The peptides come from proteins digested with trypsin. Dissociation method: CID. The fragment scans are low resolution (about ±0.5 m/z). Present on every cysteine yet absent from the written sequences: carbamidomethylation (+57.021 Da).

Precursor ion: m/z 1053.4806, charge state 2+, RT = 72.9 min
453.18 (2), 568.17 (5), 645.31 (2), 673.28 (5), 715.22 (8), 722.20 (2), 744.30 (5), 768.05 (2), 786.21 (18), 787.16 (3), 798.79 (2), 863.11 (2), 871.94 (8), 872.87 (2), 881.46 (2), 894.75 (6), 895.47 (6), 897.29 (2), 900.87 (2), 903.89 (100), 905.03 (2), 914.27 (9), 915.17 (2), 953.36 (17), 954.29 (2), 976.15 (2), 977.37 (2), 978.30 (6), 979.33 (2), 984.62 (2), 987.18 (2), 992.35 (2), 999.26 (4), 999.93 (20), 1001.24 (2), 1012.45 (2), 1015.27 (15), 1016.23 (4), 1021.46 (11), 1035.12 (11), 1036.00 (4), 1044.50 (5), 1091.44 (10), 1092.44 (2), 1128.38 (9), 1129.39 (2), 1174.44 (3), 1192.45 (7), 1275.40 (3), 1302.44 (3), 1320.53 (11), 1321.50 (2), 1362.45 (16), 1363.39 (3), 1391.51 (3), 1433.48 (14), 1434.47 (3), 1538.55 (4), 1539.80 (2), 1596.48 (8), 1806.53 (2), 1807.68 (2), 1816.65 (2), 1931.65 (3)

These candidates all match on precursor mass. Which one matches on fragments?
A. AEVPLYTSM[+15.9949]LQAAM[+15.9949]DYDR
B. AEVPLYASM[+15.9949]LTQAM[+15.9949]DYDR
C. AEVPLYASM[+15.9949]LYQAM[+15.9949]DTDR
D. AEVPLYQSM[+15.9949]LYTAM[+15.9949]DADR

B, that is, AEVPLYASM[+15.9949]LTQAM[+15.9949]DYDR. Compare the matched b and y ions: 16 for A, 25 for B, 16 for C and 10 for D.

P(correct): 0.99
Peaks accounted for: 903.89: y15^2+, 786.21: y6, 953.36: y16^2+, 1362.45: y11, 1015.27: y8, 1433.48: y12, 1320.53: b12, 1091.44: b10, 914.27: y7, 1128.38: y9, 715.22: y5, 1596.48: y13, 1192.45: b11, 978.30: b9, 894.75: y15-18^2+, 673.28: b6, 568.17: y4, 1044.50: precursor-18^2+, 744.30: b7, 1016.23: y8 isotope, 1538.55: b14, 1275.40: y10, 1302.44: b12-18, 1174.44: b11-18, 1434.47: y12 isotope, 787.16: y6 isotope, 1391.51: b13, 1363.39: y11 isotope, 1931.65: b17, 897.29: y7-17, 798.79: y13^2+, 1321.50: b12 isotope, 453.18: y3, 915.17: y7 isotope, 645.31: a6, 1129.39: y9 isotope, 1816.65: b16, 1092.44: b10 isotope, 979.33: b9 isotope